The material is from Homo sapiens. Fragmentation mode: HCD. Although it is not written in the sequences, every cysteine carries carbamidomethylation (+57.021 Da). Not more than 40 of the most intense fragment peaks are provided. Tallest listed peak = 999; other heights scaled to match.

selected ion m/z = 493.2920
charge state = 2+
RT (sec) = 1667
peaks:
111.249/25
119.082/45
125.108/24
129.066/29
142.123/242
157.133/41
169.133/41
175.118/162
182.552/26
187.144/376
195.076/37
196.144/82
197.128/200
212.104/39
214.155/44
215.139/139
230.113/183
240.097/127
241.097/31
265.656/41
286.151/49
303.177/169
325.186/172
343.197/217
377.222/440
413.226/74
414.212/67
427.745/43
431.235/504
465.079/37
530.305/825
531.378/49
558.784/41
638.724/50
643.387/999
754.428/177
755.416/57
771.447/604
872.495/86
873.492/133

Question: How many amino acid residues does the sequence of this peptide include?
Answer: Residue count: 8.

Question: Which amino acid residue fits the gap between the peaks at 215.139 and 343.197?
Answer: With a residue mass of 128.059, glutamine (Q) matches the gap of 128.058.

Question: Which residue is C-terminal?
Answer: Arginine (R)

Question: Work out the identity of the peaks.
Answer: 175.118 is y1 +R, 303.177 is y2 +Q, 431.235 is y3 +Q, 530.305 is y4 +V, 265.656 is y4^2, 643.387 is y5 +L, 771.447 is y6 +Q, 872.495 is y7 +T, 215.139 is b2 +IT, 343.197 is b3 +Q, 286.151 is y2-NH3, 413.226 is y3-H2O, 414.212 is y3-NH3, 427.745 is y7-H2O^2, 197.128 is b2-H2O, 325.186 is b3-H2O, 187.144 is a2, 212.104 is TQ-H2O internal, 230.113 is TQ internal

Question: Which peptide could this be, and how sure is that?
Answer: ITQLVQQR
Chance of being right: 0.99
Runners-up: none close

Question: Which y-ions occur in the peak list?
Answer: y1, y2, y3, y4, y5, y6 and y7.

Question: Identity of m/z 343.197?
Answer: Identity of m/z 343.197: b3 - the first 3 residues (ITQ), charge 1+.

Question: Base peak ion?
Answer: m/z 643.387 corresponds to y5, i.e. the last 5 residues (LVQQR), charge 1+.